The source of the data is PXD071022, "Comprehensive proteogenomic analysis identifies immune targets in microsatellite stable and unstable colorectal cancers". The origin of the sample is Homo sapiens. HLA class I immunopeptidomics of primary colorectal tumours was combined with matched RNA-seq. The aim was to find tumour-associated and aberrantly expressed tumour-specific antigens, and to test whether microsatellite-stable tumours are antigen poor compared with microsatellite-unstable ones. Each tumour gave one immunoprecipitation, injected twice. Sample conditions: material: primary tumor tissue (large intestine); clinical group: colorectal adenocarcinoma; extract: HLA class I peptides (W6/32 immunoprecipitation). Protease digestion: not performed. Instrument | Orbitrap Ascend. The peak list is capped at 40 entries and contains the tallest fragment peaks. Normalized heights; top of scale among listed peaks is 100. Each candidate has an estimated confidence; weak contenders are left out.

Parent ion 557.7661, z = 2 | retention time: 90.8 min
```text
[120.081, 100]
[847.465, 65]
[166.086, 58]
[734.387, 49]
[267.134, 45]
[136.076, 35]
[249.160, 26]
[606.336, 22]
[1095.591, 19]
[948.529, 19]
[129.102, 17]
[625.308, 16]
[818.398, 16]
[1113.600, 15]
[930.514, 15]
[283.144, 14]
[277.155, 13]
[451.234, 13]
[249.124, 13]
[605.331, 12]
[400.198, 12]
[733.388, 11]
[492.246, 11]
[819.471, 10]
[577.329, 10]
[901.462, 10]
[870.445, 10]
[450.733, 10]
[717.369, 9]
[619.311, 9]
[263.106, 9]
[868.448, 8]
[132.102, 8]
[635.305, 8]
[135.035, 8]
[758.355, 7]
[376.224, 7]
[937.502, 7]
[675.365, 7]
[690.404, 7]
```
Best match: VYQEVQAMF - very likely
Mods: none
Monoisotopic mass: 1113.5165 Da
Share of listed intensity explained: 29%
Protein match: Protein FAM98B (FAM98B, Q52LJ0)
Protein positions: 146-154
Neutral mass: 1113.518 Da
Order not shown by the fragments: V1-V5, Q6-A7
Ions assigned: 166.086 y1 +F, 619.311 b5, 818.398 b7 +QA, 120.081 imm F, 136.076 imm Y